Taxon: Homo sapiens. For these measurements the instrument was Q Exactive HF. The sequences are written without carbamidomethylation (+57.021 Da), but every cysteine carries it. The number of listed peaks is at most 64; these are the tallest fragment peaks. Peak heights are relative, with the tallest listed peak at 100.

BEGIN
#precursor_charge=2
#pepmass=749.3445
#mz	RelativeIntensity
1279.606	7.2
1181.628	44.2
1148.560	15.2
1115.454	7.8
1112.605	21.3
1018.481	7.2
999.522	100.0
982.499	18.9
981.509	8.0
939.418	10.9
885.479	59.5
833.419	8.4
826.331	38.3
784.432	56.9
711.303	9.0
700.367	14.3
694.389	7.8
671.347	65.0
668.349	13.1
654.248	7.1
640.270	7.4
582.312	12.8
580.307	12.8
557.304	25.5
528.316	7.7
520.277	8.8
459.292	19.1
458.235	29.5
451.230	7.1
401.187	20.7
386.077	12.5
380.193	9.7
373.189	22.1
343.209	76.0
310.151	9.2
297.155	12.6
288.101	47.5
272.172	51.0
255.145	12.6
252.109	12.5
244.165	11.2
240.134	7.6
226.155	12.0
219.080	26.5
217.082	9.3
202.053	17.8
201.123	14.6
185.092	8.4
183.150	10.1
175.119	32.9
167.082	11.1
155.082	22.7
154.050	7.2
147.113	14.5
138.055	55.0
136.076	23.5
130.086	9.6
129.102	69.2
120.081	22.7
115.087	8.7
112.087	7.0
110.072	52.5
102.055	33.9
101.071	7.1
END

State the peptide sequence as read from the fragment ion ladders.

With m/z 749.3445 and charge 2+, the precursor has a neutral mass of 1496.674 Da.

y series, C-terminal residue first, counted from water plus a proton (19.018):
y1 175.119: +156.101 = R
y2 272.172: +97.053 = P
y3 343.209: +71.037 = A
y4 458.235: +115.026 = D
y5 557.304: +99.069 = V
y6 671.347: +114.043 = N
y7 784.432: +113.085 = L/I
y8 885.479: +101.047 = T
y9 999.522: +114.043 = N
y10 1112.605: +113.083 = L/I
y11 1279.606: +167.001 = S(+79.97)
Last y ion to MH+: 218.08 = maybe A + M(+15.99), or M + S; order not shown

b-ion series, N-terminus onward, starting at 1.007 (a proton):
b2 219.080: +218.073 = maybe A + M(+15.99), or M + S; order not shown
b3 386.077: +166.997 = S(+79.97)

That gives [gap 218.073]S[Phospho]LNTLNVDAPR; these steps do not settle the rest. L is written for L/I.

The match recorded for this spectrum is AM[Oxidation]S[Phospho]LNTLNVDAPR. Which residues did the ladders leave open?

Gap 218.073 -> AM[Oxidation] (218.073)
Total: 1496.669 Da calculated, 1496.674 Da from the precursor.

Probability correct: 99%
Assigned peaks: 112.087: imm(R-NH3) | 155.082: b2-CH4SO | 175.119: y1 | 219.080: b2 | 255.145: y2-NH3 | 272.172: y2 | 288.101: b3-H3PO4 | 343.209: y3 | 386.077: b3 | 401.187: b4-H3PO4 | 458.235: y4 | 557.304: y5 | 671.347: y6 | 784.432: y7 | 885.479: y8 | 981.509: y9-H2O | 982.499: y9-NH3 | 999.522: y9 | 1112.605: y10 | 1181.628: y11-H3PO4 | 1279.606: y11